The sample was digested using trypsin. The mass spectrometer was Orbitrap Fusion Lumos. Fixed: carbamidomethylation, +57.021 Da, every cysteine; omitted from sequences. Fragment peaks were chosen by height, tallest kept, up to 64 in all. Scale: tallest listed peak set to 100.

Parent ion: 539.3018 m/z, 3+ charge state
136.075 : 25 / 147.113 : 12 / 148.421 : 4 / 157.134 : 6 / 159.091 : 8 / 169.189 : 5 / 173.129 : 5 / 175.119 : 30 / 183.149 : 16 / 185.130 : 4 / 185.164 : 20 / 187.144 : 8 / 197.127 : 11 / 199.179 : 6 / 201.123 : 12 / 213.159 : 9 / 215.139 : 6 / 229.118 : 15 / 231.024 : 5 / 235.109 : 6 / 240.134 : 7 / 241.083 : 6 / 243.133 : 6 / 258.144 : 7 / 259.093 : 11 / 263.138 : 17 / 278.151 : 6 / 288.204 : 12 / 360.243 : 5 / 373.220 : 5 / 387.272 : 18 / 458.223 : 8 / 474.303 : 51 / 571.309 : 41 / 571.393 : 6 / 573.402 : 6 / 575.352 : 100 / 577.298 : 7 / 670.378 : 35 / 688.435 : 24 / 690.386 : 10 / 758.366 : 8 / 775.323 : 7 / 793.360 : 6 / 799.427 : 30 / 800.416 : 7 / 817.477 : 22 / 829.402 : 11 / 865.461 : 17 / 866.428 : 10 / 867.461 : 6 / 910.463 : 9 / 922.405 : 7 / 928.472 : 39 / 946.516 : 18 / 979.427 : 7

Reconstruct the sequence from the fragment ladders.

A neutral mass of 1614.884 Da follows from the precursor at m/z 539.3018 with charge 3+.

y ions in order from the C-terminus, measured from water plus a proton (19.018):
y1 175.119: +156.101 = R
y2 288.204: +113.085 = L/I
y3 387.272: +99.068 = V
y4 474.303: +87.031 = S
y5 575.352: +101.049 = T
y6 688.435: +113.083 = L/I
y7 817.477: +129.042 = E
y8 946.516: +129.039 = E
From the last y ion to the intact peptide (MH+): 669.37 = a gap of unknown composition

The b series goes from the N-terminus, and its starting value is a proton (1.007):
b2 258.144: +257.137 = perhaps E + K, or R + T (order unknown)
b4 458.223: +200.079 = perhaps A + E (order unknown)
b5 571.309: +113.086 = L/I
b6 670.378: +99.069 = V
b7 799.427: +129.049 = E
b8 928.472: +129.045 = E

That gives [257.137 Da][200.079 Da]LVEELTSVLR; these steps do not settle the rest. L stands for leucine or isoleucine, which have the same mass.

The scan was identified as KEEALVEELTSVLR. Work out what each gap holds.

KE accounts for the 257.137 gap (calc. 257.138).
EA accounts for the 200.079 gap (calc. 200.080).
The whole peptide comes to 1614.883 Da, against 1614.884 measured.

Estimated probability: 99%
Matched peaks:
* 157.134 = int(AL-CO)
* 175.119 = y1
* 185.130 = int(AL)
* 185.164 = int(LV-CO)
* 187.144 = int(LT-CO)
* 197.127 = int(LT-H2O)
* 201.123 = int(VE-CO)
* 213.159 = int(LV)
* 215.139 = int(LT)
* 229.118 = int(VE)
* 240.134 = b2-H2O
* 241.083 = int(EE-H2O)
* 243.133 = int(EL)
* 258.144 = b2
* 259.093 = int(EE)
* 288.204 = y2
* 387.272 = y3
* 458.223 = b4
* 474.303 = y4
* 571.309 = b5
* 575.352 = y5
* 670.378 = b6
* 688.435 = y6
* 799.427 = b7
* 817.477 = y7
* 928.472 = b8
* 946.516 = y8